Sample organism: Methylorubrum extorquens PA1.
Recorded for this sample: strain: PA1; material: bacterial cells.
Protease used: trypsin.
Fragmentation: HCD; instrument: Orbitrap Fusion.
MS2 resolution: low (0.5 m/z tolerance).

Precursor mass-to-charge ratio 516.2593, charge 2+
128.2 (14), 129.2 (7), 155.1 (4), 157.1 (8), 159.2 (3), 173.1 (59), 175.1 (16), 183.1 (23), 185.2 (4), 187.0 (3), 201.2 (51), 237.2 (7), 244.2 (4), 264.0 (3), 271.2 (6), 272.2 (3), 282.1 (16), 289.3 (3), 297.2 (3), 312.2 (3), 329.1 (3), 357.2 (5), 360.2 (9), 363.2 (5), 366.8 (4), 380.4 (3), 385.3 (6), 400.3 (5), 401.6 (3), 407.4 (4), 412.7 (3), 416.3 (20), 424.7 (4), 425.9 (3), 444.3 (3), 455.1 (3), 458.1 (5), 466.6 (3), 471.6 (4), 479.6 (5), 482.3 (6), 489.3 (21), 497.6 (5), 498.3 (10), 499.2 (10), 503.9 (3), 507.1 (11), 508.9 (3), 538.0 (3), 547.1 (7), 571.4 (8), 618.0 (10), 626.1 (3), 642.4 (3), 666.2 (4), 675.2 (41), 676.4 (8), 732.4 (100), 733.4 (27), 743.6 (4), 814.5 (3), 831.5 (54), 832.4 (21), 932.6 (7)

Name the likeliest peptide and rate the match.
VTVGGEEANR
Probability: 99%

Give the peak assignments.
y1-H2O 157.1
a2 173.1
y1 175.1
b2-H2O 183.1
b2 201.2
y2-H2O 271.2
b3-H2O 282.1
y2 289.3
b4 357.2
y3 360.2
y8++ 416.3
y4 489.3
precursor-H2O++ 507.1
y5 618.0
y6 675.2
y6 iso1 676.4
y7 732.4
y7 iso1 733.4
b8 743.6
y8-NH3 814.5
y8 831.5
y8 iso1 832.4
y9 932.6

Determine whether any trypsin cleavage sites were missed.
No missed cleavages.

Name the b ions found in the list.
b2, b4 and b8.